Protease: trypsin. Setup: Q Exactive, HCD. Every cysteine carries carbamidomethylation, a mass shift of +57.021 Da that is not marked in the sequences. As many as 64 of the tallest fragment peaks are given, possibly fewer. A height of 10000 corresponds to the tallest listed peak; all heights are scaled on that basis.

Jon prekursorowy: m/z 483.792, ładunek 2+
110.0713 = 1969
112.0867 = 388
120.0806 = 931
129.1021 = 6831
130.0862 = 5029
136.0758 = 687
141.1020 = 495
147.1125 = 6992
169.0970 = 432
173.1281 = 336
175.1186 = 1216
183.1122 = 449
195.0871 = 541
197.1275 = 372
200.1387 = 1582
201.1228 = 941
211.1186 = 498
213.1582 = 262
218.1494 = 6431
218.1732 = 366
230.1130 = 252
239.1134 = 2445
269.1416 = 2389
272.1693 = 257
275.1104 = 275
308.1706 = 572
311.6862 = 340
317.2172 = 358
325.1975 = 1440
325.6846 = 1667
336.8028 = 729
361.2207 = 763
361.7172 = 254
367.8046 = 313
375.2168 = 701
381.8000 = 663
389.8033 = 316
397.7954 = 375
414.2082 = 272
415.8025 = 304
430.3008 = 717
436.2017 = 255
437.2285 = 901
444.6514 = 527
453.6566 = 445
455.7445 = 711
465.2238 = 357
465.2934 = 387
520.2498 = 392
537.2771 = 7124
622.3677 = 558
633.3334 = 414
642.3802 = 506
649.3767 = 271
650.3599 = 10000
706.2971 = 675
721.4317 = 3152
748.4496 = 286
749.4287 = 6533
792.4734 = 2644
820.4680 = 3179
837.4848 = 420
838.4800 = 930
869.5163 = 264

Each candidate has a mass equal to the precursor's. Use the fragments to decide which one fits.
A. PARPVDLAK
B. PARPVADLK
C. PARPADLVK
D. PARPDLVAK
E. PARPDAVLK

D - PARPDLVAK. In terms of matched b and y ions, the counts are 9 for A, 7 for B, 6 for C, 15 for D and 9 for E.

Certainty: 0.99
Explained peaks: {"112.0867": "imm(R-NH3)", "129.1021": "y1-H2O", "130.0862": "y1-NH3", "141.1020": "a2", "147.1125": "y1", "169.0970": "b2", "200.1387": "y2-H2O", "201.1228": "y2-NH3", "213.1582": "int(LV)", "218.1494": "y2", "269.1416": "b5++", "308.1706": "b3-NH3", "317.2172": "y3", "325.1975": "b3", "325.6846": "b6++", "375.2168": "b7++", "430.3008": "y4", "520.2498": "b5-NH3", "537.2771": "b5", "622.3677": "a6", "633.3334": "b6-NH3", "642.3802": "y6", "650.3599": "b6", "721.4317": "a7", "749.4287": "b7", "792.4734": "a8", "820.4680": "b8", "869.5163": "y8"}